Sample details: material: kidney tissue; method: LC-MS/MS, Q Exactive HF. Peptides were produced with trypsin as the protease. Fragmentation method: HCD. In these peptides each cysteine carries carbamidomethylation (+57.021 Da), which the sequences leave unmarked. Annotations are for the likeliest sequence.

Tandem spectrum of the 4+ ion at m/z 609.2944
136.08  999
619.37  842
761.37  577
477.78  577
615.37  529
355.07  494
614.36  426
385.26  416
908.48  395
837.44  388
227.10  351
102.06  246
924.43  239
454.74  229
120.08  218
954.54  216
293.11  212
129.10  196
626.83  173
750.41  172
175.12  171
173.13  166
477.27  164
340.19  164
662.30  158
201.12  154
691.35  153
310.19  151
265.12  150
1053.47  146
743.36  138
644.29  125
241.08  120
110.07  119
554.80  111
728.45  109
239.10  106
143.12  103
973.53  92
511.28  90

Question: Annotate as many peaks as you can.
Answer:
175.12: y1 +R
385.26: y3 +PL
619.37: y5 +PH
310.19: y5²⁺
750.41: y6 +M
837.44: y7 +S
908.48: y8 +A
454.74: y8²⁺
511.28: y9²⁺ +L
554.80: y10²⁺ +S
626.83: y12²⁺ +GS
691.35: y13²⁺ +E
662.30: b6
761.37: b7 +V
924.43: b8 +Y
1053.47: b9 +E
644.29: b6-H2O
743.36: b7-H2O
173.13: int(SL-CO)
201.12: int(SL)
265.12: int(YE-CO)
293.11: int(YE)
102.06: imm E
110.07: imm H
136.08: imm Y

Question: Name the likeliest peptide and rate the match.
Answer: KSEETSVYEEGSSLASMPHPLR [99%]

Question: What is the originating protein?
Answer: Protein Shroom4 (SHROOM4, Q9ULL8), residues 1033 to 1054.